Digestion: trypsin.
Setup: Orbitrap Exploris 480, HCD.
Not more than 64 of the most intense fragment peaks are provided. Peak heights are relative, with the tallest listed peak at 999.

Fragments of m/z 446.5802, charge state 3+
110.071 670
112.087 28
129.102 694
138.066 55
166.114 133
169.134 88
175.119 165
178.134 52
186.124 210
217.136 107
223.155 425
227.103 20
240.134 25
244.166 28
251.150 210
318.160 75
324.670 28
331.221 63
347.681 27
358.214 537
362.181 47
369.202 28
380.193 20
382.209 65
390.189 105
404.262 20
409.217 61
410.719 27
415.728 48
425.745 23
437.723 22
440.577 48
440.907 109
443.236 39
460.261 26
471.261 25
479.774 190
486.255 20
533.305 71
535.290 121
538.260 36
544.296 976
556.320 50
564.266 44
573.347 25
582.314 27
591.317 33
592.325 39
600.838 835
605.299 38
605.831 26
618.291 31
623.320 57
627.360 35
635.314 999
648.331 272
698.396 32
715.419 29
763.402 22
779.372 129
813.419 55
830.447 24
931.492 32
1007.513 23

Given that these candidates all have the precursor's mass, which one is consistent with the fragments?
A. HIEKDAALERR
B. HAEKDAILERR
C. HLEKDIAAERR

Choose A, HIEKDAALERR. Count the b and y ions that match: 18 for A, 8 for B and 16 for C.

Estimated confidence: 99%
Annotated peaks: imm(H) (110.071); imm(R-NH3) (112.087); y(2)(2+) (166.114); y(1) (175.119); a(2) (223.155); b(2) (251.150); y(2) (331.221); b(6)(2+) (347.681); y(6)(2+) (358.214); b(3)-H2O (362.181); b(3) (380.193); y(7)(2+) (415.728); precursor-H2O(3+) (440.577); precursor-NH3(3+) (440.907); y(3)-NH3 (443.236); y(3) (460.261); y(8)-NH3(2+) (471.261); y(8)(2+) (479.774); int(IEKD) (486.255); y(9)-H2O(2+) (535.290); y(9)(2+) (544.296); y(4)-NH3 (556.320); y(4) (573.347); b(10)(2+) (582.314); y(10)-NH3(2+) (592.325); y(10)(2+) (600.838); b(5)-H2O (605.299); b(5) (623.320); y(5)-NH3 (627.360); y(6)-NH3 (698.396); y(6) (715.419); y(7)-NH3 (813.419); y(7) (830.447); b(9) (1007.513)
Further peaks fit a co-eluting peptide: LMDEKTR (2+, m/z 446.73): y(3) (404.262); y(4) (533.305); y(5) (648.331); y(6) (779.372)